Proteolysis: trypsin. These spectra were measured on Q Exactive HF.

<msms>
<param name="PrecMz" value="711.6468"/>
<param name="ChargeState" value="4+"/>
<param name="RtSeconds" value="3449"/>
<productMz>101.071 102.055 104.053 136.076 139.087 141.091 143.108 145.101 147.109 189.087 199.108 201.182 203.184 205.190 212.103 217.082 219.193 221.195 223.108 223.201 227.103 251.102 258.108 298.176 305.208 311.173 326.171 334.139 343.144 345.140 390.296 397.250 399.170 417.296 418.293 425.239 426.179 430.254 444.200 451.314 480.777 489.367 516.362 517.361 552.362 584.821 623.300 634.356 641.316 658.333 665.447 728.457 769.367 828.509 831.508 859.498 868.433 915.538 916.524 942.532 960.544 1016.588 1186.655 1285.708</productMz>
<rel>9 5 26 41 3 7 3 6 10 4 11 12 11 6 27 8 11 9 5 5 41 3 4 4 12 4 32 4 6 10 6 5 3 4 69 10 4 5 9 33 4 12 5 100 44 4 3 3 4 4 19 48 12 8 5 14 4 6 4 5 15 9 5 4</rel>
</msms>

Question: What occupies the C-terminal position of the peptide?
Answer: Lysine, written K.

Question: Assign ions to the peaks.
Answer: {"Q immonium": 101.071, "E immonium": 102.055, "M immonium": 104.053, "Y immonium": 136.076, "int. TS": 189.087, "int. TP": 199.108, "int. PN": 212.103, "int. SE": 217.082, "int. SY-CO": 223.108, "int. PE": 227.103, "int. SY": 251.102, "int. EQ": 258.108, "int. PEV": 326.171, "int. PNM": 343.144, "int. SEQ": 345.140, "a(1)": 390.296, "b(1)": 418.293, "int. PEVV": 425.239, "y(1)": 451.314, "a(2)": 489.367, "b(2)": 517.361, "y(2)": 552.362, "y(3)": 665.447, "b(4)": 728.457, "y(4)": 828.509, "a(5)": 831.508, "b(5)": 859.498, "y(5)": 915.538, "b(6)-H2O": 942.532, "b(6)": 960.544, "y(6)": 1016.588, "b(9)": 1285.708}

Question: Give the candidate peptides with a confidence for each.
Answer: [iTRAQ8plex]-LVPNMTPEVVSEQVTSYLTK[iTRAQ8plex] (prob. 99%)